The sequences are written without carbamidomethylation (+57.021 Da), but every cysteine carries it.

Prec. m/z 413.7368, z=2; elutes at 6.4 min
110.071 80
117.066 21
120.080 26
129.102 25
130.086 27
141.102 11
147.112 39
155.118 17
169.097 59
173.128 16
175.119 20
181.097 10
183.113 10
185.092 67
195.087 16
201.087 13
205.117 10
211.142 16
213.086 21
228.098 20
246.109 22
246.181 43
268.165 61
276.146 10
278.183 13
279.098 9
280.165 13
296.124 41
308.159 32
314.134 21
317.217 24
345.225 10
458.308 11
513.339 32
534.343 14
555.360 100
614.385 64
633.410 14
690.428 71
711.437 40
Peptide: DPTVPAVK
Match probability: 0.99
Molecular formula: C37H63N9O12; Theoretical neutral mass: 825.4596 Da; Precursor error: -0.7 ppm; Matched intensity: 43%; Cleavages seen: 6 of 7; Order not shown by the fragments: V4-P5
Fragment ions:
y1: 147.112
y2: 246.181
y3: 317.217
y5: 513.339
y6: 614.385
y7: 711.437
b2: 213.086
b3: 314.134
y1-H2O: 129.102
y1-NH3: 130.086
b3-H2O: 296.124
a2: 185.092
int(VPA): 268.165

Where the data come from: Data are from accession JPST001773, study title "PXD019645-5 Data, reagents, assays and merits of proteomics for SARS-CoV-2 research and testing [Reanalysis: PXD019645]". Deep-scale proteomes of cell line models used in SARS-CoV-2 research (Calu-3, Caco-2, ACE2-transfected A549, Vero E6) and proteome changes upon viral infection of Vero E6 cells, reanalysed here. The digestion used trypsin. Acquired on Orbitrap Fusion Lumos.